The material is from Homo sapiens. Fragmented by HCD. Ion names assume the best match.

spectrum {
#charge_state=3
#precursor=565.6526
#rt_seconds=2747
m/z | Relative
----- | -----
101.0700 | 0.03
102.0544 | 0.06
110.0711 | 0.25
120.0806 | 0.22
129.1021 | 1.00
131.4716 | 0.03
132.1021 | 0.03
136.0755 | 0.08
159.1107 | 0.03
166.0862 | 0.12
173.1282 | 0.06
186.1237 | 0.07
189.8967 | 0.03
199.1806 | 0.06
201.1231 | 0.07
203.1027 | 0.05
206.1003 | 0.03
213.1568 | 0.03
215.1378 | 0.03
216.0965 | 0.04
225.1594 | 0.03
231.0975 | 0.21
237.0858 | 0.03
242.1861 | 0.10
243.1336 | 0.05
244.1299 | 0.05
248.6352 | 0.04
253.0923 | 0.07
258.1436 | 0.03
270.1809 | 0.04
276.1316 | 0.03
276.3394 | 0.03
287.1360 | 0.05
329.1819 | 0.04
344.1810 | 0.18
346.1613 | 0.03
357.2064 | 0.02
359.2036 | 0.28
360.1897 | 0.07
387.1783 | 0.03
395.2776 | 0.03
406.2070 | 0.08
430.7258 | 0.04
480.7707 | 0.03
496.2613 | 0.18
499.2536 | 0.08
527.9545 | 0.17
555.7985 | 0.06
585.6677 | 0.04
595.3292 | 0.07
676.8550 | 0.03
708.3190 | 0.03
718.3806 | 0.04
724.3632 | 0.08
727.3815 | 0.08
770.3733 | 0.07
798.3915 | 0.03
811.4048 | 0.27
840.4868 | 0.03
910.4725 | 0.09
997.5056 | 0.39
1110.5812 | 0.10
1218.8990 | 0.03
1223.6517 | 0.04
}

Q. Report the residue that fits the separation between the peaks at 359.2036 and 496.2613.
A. The residue matching the gap of 137.0577 is histidine (H), residue mass 137.0589.

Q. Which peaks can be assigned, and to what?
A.
359.2036 → y3 +PSR
496.2613 → y4 +H
248.6352 → y4(2+)
595.3292 → y5 +V
724.3632 → y6 +E
811.4048 → y7 +S
406.2070 → y7(2+)
910.4725 → y8 +V
997.5056 → y9 +S
499.2536 → y9(2+)
1110.5812 → y10 +I
555.7985 → y10(2+)
1223.6517 → y11 +L
676.8550 → y12(2+) +E
727.3815 → y13(2+) +T
527.9545 → y14(3+) +K
242.1861 → b2 +IK
718.3806 → y13-18(2+)
225.1594 → b2-17
344.1810 → TEL internal
102.0544 → imm E
110.0711 → imm H

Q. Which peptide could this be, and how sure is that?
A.
1) IKTELISVSEVHPSR: high, 99%